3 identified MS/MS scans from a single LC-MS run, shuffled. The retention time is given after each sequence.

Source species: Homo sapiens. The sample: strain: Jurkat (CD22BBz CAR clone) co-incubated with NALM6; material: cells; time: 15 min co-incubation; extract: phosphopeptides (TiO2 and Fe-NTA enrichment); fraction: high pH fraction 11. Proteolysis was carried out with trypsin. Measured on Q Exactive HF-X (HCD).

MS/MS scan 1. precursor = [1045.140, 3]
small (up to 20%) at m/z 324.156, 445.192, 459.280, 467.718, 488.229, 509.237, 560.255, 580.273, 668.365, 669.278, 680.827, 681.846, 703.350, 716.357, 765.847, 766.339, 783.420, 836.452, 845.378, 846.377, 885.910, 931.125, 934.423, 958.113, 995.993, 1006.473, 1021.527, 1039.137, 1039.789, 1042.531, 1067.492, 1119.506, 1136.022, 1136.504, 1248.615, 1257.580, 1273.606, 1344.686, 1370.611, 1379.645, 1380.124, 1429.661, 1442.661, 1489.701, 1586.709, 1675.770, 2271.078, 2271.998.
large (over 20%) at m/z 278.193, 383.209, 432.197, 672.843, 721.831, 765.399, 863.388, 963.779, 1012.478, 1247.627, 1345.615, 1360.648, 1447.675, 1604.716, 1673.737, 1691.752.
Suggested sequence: EDPQAR[Label:13C(6)]PLEGSSSEDSPPEGQAPPSHS[Phospho]PR[Label:13C(6)]
Estimated probability: 98%
Interpreted peaks:
278.193 → y2
324.156 → internal-PPE
383.209 → y7-H3PO4^2+
432.197 → y7^2+
445.192 → y3
459.280 → internal-PQAR[Label:13C(6)]
467.718 → y8^2+
509.237 → internal-PPEGQ
560.255 → y10^2+
580.273 → internal-PPEGQA
668.365 → y6-H3PO4
669.278 → y5
672.843 → y13-H3PO4^2+
680.827 → b13^2+
703.350 → b6
716.357 → y14-H3PO4^2+
721.831 → y13^2+
766.339 → y6
836.452 → y8-H3PO4
845.378 → y7-H2O
846.377 → b16^2+
863.388 → y7
885.910 → b17-H2O^2+
934.423 → y8
963.779 → y27^3+
1012.478 → parent-H3PO4^3+
1021.527 → y10-H3PO4
1039.137 → parent-H2O^3+
1042.531 → b9
1119.506 → y10
1136.022 → b22^2+
1247.627 → y12-H3PO4
1273.606 → b12
1344.686 → y13-H3PO4
1345.615 → y12
1360.648 → b13
1442.661 → y13
1489.701 → b14
1586.709 → b15-H2O
1604.716 → b15
1673.737 → b16-H2O
1675.770 → y16-H3PO4
1691.752 → b16
Retention time: 45.3 min

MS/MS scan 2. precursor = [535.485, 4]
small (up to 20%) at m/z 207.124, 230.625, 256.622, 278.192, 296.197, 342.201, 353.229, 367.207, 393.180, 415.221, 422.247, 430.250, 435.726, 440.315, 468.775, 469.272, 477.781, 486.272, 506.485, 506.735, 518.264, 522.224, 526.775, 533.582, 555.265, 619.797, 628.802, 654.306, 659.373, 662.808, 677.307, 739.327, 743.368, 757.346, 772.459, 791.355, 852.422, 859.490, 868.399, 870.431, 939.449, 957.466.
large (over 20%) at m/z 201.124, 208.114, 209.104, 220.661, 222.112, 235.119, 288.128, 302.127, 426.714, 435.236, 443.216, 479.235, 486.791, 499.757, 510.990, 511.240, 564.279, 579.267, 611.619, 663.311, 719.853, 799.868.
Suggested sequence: HAPHC[Carbamidomethyl]LS[Phospho]EEEGEQDR[Label:13C(6)]PR[Label:13C(6)]
Estimated probability: 99%
Interpreted peaks:
207.124 → internal-PH-CO
209.104 → b2
220.661 → y3^2+
222.112 → b4^2+
235.119 → internal-PH
278.192 → y2
302.127 → b5^2+
342.201 → y5^2+
393.180 → b7-H3PO4^2+
415.221 → a4
435.236 → y7^2+
440.315 → y3
443.216 → b4
499.757 → y8^2+
510.990 → parent-H3PO4^4+
511.240 → parent-H3PO4^4+ isotope
522.224 → b9-H3PO4^2+
564.279 → y9^2+
619.797 → y10-H2O^2+
628.802 → y10^2+
663.311 → y11-H3PO4^2+
719.853 → y12-H3PO4^2+
799.868 → y13-H3PO4^2+
868.399 → y14-H3PO4^2+
Retention time: 34.2 min

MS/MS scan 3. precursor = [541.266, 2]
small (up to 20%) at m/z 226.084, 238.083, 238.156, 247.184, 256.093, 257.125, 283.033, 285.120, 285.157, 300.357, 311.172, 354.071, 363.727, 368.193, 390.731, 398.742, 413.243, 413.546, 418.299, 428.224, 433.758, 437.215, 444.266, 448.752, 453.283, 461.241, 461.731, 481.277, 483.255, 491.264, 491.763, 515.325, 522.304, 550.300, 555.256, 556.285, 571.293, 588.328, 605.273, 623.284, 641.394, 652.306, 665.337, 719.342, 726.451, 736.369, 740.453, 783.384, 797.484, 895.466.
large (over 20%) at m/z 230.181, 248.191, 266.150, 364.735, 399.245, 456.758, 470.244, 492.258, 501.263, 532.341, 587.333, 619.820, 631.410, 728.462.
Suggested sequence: ADS[Phospho]PVNGLPK[Label:2H(4)]
Estimated probability: 99%
Interpreted peaks:
230.181 → y2-H2O
248.191 → y2
256.093 → b3-H3PO4
283.033 → internal-DS[Phospho]
285.157 → internal-NGL
311.172 → internal-PVN
354.071 → b3
364.735 → y7^2+
368.193 → internal-PVNG
399.245 → y8-H3PO4^2+
418.299 → y4
456.758 → y9-H3PO4^2+
481.277 → internal-PVNGL
532.341 → y5
623.284 → b7-H3PO4
631.410 → y6
728.462 → y7
736.369 → b8-H3PO4
797.484 → y8-H3PO4
895.466 → y8
Retention time: 45.8 min